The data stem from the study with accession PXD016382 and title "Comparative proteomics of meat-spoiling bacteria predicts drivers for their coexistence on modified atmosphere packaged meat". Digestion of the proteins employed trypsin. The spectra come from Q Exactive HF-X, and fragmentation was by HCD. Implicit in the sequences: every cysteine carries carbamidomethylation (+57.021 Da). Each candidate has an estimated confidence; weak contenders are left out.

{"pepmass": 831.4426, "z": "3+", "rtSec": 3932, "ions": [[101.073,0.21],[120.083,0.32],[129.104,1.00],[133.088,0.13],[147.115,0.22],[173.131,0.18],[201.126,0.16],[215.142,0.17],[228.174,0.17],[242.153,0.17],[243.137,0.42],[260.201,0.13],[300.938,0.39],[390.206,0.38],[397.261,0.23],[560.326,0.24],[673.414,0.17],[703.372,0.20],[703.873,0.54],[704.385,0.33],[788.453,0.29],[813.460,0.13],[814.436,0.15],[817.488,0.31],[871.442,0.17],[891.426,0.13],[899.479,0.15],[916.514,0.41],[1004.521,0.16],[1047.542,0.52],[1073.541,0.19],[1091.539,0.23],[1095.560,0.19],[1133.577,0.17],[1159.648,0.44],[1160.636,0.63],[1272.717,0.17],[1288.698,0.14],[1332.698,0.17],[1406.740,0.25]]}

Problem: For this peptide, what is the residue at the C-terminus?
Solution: K, lysine.

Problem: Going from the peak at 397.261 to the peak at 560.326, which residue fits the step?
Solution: Spacing 163.065 -> tyrosine (Y), residue mass 163.063.

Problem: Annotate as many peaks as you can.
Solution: 147.115 (y1 +K) | 260.201 (y2 +L) | 397.261 (y3 +H) | 560.326 (y4 +Y) | 673.414 (y5 +I) | 1047.542 (y8 +MQD) | 1160.636 (y9 +L) | 1288.698 (y10 +Q) | 228.174 (b2 +VK) | 891.426 (b7) | 1091.539 (b9 +LS) | 1332.698 (b11 +LQ) | 129.104 (y1-H2O) | 899.479 (y7-NH3) | 1073.541 (b9-H2O) | 101.073 (imm Q) | 120.083 (imm F)

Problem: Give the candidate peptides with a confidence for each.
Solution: {"VKEEFEELSLQLMQDIYHLK": 0.99}

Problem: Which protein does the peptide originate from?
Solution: Uncharacterized protein (CKN69_12280, A0A2R8A1G8, Carnobacterium divergens), residues 31 to 50.

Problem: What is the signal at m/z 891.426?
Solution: m/z 891.426 is identified as b7, representing the first 7 residues (VKEEFEE), charge 1+.